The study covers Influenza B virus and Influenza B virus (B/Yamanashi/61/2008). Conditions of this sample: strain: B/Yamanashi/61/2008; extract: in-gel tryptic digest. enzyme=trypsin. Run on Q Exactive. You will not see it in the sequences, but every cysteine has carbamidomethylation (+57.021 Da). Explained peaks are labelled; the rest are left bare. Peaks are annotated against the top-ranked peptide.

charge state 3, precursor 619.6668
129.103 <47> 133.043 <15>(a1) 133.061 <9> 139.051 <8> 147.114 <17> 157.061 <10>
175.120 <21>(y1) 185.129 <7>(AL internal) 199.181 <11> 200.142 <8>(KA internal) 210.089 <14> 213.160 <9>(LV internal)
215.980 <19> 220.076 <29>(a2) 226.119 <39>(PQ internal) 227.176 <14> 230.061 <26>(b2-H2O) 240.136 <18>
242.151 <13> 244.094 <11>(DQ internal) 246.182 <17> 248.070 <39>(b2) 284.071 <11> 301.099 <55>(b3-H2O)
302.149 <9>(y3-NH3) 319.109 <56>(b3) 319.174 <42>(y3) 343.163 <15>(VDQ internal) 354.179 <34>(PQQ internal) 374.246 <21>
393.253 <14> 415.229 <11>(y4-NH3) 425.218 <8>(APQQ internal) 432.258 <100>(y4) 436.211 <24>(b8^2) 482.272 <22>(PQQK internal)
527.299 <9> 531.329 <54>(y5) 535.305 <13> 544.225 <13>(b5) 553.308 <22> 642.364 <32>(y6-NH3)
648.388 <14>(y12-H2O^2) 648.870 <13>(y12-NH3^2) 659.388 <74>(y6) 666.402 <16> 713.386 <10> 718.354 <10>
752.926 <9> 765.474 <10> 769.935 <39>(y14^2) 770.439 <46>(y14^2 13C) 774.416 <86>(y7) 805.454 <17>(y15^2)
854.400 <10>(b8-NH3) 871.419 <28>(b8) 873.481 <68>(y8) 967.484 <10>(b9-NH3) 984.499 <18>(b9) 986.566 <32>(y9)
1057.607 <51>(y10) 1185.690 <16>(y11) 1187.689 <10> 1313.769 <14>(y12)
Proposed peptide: CSAPQQKALVDQVIGSR
Conf.: 99%
Modifications: only the fixed ones | Chemical formula: C77H133N25O26S | Calculated monoisotopic mass: 1855.9574 Da | Explained intensity: 78% | Backbone bonds with an ion: 13 of 16 | Protein: Nucleoprotein (NP, A0A6G9JWQ2) | Residues: 288-304 | Residues whose order the peaks leave open: C1-S2, P4-Q5, G15-S16